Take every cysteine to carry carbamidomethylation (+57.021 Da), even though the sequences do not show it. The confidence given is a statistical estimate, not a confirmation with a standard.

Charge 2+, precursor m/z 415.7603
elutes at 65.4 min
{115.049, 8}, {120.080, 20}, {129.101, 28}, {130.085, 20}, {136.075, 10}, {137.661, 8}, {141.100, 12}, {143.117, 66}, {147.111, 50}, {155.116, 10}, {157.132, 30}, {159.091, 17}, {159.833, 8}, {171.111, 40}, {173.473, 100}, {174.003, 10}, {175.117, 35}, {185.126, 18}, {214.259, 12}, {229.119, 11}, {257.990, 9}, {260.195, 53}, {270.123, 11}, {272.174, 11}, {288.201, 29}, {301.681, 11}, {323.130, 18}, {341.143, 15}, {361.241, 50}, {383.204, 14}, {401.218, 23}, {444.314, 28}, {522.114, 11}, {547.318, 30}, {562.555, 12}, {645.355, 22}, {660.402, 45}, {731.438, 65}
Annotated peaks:
y1	147.111
y2	260.195
y3	361.241
y4	547.318
y5	660.402
y6	731.438
b2	171.111
y1-H2O	129.101
y1-NH3	130.085
a2	143.117
AL-CO internal	157.132
AL internal	185.126
imm(W)	159.091
Best hit: VALWTLK
Confidence: near certain
Modified residues: none
Calculated mass: 829.5062 Da
Error: -0.2 ppm
Bond coverage: 6 of 6
Precursor neutral mass: 829.506 Da
Order taken from the database: none

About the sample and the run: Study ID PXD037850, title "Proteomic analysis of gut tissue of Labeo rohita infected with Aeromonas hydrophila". Species: Labeo rohita. Sample details: material: intestine tissue; treatment: vehicle (PBS injection); time: 48 hours post infection. Cleavage enzyme: trypsin. Fragmentation: HCD; instrument: Orbitrap Fusion.